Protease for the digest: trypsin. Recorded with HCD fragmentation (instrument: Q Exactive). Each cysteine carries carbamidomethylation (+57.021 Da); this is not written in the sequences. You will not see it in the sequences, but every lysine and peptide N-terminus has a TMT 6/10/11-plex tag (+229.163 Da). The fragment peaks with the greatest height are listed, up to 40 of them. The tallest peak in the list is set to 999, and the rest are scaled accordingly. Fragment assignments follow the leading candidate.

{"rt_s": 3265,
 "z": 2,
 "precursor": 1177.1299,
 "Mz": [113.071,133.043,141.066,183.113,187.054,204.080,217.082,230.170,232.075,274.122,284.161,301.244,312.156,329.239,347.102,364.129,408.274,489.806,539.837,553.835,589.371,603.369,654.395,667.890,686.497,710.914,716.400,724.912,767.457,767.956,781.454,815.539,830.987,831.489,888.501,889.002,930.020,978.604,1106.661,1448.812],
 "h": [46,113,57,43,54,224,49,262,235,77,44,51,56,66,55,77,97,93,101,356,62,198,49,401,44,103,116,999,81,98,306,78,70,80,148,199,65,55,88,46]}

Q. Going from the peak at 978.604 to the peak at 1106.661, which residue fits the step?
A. The two peaks differ by 128.057; this matches glutamine (Q), residue mass 128.059.

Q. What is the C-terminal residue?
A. Asparagine (N).

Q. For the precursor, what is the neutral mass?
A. Using (m/z − 1.00728) × 2, the mass is 2352.245 Da.

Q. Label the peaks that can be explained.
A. 364.129 y(3) +CAN, 329.239 b(1) +V, 686.497 b(2) +K, 815.539 b(3) +E, 978.604 b(4) +Y, 1106.661 b(5) +Q, 1448.812 b(8) +VEN, 724.912 b(8)²⁺, 781.454 b(9)²⁺ +I, 830.987 b(10)²⁺ +V, 888.501 b(11)²⁺ +D, 347.102 y(3)-NH3, 716.400 b(8)-NH3²⁺, 930.020 b(12)-H2O²⁺, 301.244 a(1), 204.080 int CA-CO, 217.082 int DT, 232.075 int CA, 274.122 int LC, 133.043 Imm-C(cam), 230.170 intact tag, 831.489 b(10)²⁺ isotope, 889.002 b(11)²⁺ isotope

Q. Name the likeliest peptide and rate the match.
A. VKEYQVENIVDTLCAN
Confidence: confident, 99%

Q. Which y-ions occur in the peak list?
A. y3.

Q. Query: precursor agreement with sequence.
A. Compared with the calculated m/z (1177.1273), the error amounts to +2.2 ppm.

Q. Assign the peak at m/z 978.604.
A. At m/z 978.604: b(4), corresponding to the first 4 residues (VKEY), charge 1+.